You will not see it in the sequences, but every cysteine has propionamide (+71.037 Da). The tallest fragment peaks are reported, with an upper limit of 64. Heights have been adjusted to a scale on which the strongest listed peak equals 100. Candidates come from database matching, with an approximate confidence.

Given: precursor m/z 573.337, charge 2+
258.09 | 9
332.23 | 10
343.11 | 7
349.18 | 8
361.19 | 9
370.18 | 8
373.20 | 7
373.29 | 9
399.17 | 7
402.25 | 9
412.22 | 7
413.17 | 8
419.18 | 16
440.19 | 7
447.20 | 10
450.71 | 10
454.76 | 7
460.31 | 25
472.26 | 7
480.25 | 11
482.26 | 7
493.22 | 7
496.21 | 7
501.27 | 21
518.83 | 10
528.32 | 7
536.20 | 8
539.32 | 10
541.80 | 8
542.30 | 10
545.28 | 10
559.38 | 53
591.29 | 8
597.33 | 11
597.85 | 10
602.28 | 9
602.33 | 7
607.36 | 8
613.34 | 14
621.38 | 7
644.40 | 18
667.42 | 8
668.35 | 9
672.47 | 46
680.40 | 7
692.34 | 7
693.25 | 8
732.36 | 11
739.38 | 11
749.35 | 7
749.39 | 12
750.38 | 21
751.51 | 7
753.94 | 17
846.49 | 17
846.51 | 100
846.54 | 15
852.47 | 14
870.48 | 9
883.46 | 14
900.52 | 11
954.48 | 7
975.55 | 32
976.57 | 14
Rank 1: GLECLVSILK (99%)
Modified residues: only the fixed ones
Molecular formula: C51H92N12O15S
Theoretical neutral mass: 1144.6526 Da
Matched intensity: 32%
Cleavages seen: 6 of 9
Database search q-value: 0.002
Neutral mass: 1144.659 Da
Order not fixed by the main ion series: G1-L2, I8-K10
Interpreted peaks:
373.29,y3
460.31,y4
559.38,y5
672.47,y6
846.51,y7
975.55,y8
668.35,b6-18

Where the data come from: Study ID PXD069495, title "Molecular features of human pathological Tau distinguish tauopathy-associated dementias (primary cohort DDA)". The sample under study is from Homo sapiens. Recorded for this sample: material: cerebral cortex; clinical group: chronic traumatic encephalopathy; extract: sarkosyl-insoluble fraction. Enzymatic digestion was performed using trypsin. Recorded on timsTOF Pro.